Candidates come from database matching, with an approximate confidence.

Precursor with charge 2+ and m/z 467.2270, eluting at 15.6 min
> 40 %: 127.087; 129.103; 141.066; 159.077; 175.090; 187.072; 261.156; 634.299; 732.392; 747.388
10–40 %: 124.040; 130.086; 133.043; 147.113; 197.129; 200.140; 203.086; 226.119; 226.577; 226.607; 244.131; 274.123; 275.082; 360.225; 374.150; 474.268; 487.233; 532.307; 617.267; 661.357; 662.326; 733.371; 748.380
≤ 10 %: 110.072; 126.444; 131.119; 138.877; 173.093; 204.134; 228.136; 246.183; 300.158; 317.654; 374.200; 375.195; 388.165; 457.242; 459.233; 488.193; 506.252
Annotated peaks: 634.299 [y(5)]; 159.077 [a(2)]; 187.072 [b(2)]; 129.103 [y(1)-H2O]; 747.388 [y(6)]; 261.156 [y(2)]; 147.113 [y(1)]; 474.268 [y(4)]; 130.086 [y(1)-NH3]; 374.150 [int C(cam)NV]; 275.082 [int C(cam)N]; 133.043 [C(cam) immonium]; 244.131 [y(2)-NH3]; 360.225 [y(3)]; 274.123 [int IC(cam)]; 617.267 [y(5)-NH3]; 487.233 [int IC(cam)NV]; 374.200 [y(6)++]; 388.165 [int IC(cam)N]; 488.193 [int C(cam)NVN]; 457.242 [y(4)-NH3]; 300.158 [b(3)]; 317.654 [y(5)++]
Possible peptides:
1. GEIC(cam)NVNK [99%]
Modifications: carbamidomethylation on C4
Mass error: +0.9 ppm
Explained intensity: 60%
Backbone bonds with an ion: 6 of 7

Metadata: Source organism: Arabidopsis thaliana. The sample: strain: Col-0; genotype: wild type; treatment: 15N metabolic labelling. Peptides were generated by digestion with trypsin. How were the spectra acquired? On Orbitrap Exploris 240, using HCD.